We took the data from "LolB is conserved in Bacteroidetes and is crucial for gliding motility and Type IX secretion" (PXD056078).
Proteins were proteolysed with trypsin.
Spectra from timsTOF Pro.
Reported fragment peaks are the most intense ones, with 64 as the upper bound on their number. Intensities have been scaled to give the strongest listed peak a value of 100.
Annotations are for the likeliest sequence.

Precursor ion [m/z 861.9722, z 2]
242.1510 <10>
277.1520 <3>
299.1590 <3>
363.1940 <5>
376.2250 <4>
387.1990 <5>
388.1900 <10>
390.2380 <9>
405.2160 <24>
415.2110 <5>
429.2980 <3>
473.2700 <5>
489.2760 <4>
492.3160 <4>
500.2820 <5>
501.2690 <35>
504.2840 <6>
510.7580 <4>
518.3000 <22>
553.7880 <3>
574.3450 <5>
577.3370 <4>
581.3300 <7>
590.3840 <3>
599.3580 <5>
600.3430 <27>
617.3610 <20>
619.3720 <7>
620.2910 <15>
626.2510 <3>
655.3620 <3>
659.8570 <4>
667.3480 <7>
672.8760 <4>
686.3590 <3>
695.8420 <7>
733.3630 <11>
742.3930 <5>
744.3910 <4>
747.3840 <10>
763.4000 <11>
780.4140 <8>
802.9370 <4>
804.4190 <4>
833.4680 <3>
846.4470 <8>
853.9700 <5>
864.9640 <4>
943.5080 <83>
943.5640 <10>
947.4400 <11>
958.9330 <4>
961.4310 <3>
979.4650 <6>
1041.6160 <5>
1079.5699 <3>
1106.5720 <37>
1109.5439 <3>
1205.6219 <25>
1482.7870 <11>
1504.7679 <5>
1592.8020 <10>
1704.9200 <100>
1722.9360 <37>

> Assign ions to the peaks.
{"y3 +SEK": 363.1940, "y5 +QE": 620.2910, "y6 +I": 733.3630, "y7 +L": 846.4470, "y8 +P": 943.5080, "y9 +Y": 1106.5720, "y9++": 553.7880, "y10 +V": 1205.6219, "y11++ +I": 659.8570, "b2 +QI": 242.1510, "b3 +Y": 405.2160, "b4 +I": 518.3000, "b5 +V": 617.3610, "b6 +Y": 780.4140, "y7-NH3++": 415.2110, "b3-H2O": 387.1990, "b3-NH3": 388.1900, "b4-H2O": 500.2820, "b4-NH3": 501.2690, "b5-H2O": 599.3580, "b5-NH3": 600.3430, "b6-NH3": 763.4000, "parent": 1722.9360, "internal IY": 277.1520, "internal YIV": 376.2250, "internal IYI": 390.2380, "internal PLIQE": 581.3300}

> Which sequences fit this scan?
QIYIVYPLIQESEK
Conf.: very strong
Other possibilities: n/a

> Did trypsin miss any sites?
Zero missed sites.

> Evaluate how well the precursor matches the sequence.
Against the calculated m/z of 861.9693, the error is +3.4 ppm.

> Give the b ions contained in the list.
b2, b3, b4, b5 and b6.

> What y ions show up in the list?
y3, y5, y6, y7, y8, y9, y10 and y11.